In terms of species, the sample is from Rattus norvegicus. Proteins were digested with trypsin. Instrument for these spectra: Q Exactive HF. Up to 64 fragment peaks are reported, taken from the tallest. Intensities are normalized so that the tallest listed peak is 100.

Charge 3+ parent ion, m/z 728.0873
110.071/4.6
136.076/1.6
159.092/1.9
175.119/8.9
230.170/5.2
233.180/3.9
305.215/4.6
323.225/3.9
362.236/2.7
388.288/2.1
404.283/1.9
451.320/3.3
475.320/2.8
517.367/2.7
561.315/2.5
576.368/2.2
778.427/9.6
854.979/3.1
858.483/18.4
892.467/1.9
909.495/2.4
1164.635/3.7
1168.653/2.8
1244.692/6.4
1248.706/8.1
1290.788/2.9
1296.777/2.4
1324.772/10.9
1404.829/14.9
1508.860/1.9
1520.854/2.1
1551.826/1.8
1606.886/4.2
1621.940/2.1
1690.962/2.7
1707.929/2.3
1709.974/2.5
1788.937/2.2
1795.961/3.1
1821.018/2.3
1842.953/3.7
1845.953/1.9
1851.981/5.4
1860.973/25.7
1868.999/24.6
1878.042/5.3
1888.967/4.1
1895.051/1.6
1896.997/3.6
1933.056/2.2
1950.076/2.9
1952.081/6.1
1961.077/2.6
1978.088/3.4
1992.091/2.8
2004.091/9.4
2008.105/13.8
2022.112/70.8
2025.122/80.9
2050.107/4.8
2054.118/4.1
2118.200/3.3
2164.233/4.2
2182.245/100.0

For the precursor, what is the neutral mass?
Evaluating 3 × (m/z − 1.00728) gives 2181.240 Da.

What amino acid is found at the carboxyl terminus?
It is arginine (R).

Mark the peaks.
175.12,y1 +R
561.32,y4 +SWL
858.48,y7 +PSL
1290.79,y8 +K[TMTpro]
1404.83,y9 +N
1606.89,y11 +SD
1707.93,y12 +T
1821.02,y13 +L
362.24,b1 +[TMTpro]-G
475.32,b2 +L
576.37,b3 +T
778.43,b5 +SD
892.47,b6 +N
1324.77,b7 +K[TMTpro]
1508.86,b9 +PS
1621.94,b10 +L
1895.05,b12 +SW
1690.96,b11-H2O
1296.78,a7
2182.25,prec
159.09,W immonium
305.22,cleaved tag

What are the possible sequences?
[TMTpro]-GLTSDNK[TMTpro]PSLSWLR
Estimated confidence: secure, 99%
Competing matches: none found

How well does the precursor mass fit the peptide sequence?
Theory gives m/z 728.0874; the error is then -0.1 ppm.

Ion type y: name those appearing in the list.
y1, y4, y7, y8, y9, y11, y12 and y13.

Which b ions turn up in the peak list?
b1, b2, b3, b5, b6, b7, b9, b10 and b12.

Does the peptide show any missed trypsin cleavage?
None.